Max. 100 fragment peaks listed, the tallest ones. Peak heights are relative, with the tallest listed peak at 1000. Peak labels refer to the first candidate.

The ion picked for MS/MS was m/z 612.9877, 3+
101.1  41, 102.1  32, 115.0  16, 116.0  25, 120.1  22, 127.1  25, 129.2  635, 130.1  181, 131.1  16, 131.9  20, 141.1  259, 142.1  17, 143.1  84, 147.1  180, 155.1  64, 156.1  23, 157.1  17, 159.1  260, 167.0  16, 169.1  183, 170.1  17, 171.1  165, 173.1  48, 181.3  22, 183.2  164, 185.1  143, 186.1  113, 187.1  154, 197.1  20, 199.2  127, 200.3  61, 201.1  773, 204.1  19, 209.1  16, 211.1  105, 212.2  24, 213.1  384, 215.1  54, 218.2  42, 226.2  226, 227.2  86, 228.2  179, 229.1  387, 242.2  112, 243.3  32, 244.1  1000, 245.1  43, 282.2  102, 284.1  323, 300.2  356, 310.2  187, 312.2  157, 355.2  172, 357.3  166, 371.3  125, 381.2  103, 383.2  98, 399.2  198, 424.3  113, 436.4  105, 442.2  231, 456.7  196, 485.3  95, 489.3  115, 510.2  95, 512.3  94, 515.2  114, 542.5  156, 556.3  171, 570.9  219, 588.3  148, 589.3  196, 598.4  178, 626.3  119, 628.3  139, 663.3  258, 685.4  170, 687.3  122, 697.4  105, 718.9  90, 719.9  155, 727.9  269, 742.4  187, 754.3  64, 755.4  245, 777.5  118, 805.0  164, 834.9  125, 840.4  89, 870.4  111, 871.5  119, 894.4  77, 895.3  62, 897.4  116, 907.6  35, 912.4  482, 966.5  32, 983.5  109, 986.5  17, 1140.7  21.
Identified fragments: y1 = 147.1; y2 = 244.1; y3 = 357.3; y4 = 485.3; y5 = 598.4; y5^2+ = 300.2; y6 = 685.4; y7 = 871.5; y7^2+ = 436.4; y8 = 986.5; y9^2+ = 542.5; y10 = 1140.7; y10^2+ = 570.9; y10^3+ = 381.2; y12^2+ = 663.3; y13^2+ = 727.9; y14^2+ = 777.5; y15^2+ = 834.9; b2 = 169.1; b3 = 284.1; b4 = 383.2; b5 = 512.3; b7 = 697.4; b8 = 754.3; b10 = 966.5; y1-18 = 129.2; y2-18 = 226.2; a2 = 141.1; immonium W = 159.1
Peptide candidates:
1) APDVEGQGPDWSLKIPK (confidence 99%)
PTMs: none; Molecular formula: C83H129N21O26; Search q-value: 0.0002; Precursor neutral mass: 1835.941 Da; Stretches of unproven order: A1-P2, G6-Q7

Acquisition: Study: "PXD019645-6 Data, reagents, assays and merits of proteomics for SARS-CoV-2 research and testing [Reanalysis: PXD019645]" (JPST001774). Proteins were cut into peptides with trypsin. Analysis was carried out on Orbitrap Fusion Lumos. Fragment m/z values are accurate only to about 0.5.